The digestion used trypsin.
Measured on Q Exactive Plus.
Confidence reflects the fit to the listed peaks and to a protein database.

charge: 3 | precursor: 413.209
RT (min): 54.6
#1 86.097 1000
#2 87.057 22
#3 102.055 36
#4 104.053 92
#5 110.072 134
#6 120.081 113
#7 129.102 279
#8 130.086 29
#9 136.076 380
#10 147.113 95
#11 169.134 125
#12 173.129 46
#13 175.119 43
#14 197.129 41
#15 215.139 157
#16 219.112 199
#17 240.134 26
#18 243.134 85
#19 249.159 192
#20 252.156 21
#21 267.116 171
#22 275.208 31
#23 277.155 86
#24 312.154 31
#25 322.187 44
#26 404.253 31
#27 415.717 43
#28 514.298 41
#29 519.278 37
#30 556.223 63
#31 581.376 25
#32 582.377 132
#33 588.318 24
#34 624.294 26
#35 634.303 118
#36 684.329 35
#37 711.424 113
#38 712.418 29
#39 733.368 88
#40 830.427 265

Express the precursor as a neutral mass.
The value is 1236.605 Da, the product of (m/z − 1.00728) and 3.

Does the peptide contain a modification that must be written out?
Nope.

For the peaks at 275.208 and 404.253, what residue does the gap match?
Between the peaks lies a gap of 129.045, matching glutamate (E), for which the residue mass is 129.043.

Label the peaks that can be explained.
147.113 y1 +K | 275.208 y2 +K | 404.253 y3 +E | 519.278 y4 +D | 634.303 y5 +D | 733.368 y6 +V | 830.427 y7 +P | 415.717 y7++ | 277.155 b2 +IY | 129.102 y1-H2O | 130.086 y1-NH3 | 249.159 a2 | 169.134 internal PV-CO | 197.129 internal PV | 312.154 internal PVD | 556.223 internal PVDDE | 86.097 Imm-L/I | 102.055 Imm-E | 104.053 Imm-M | 136.076 Imm-Y

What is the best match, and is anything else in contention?
1. IYMPVDDEKK (secure, 99%)

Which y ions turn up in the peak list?
y1, y2, y3, y4, y5, y6 and y7.

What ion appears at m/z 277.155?
m/z 277.155 represents b2, namely the first 2 residues (IY), charge 1+.

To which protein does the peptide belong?
Eukaryotic translation initiation factor 3 subunit B (PBANKA_1232500, A0A509ANK3), residues 93 to 102.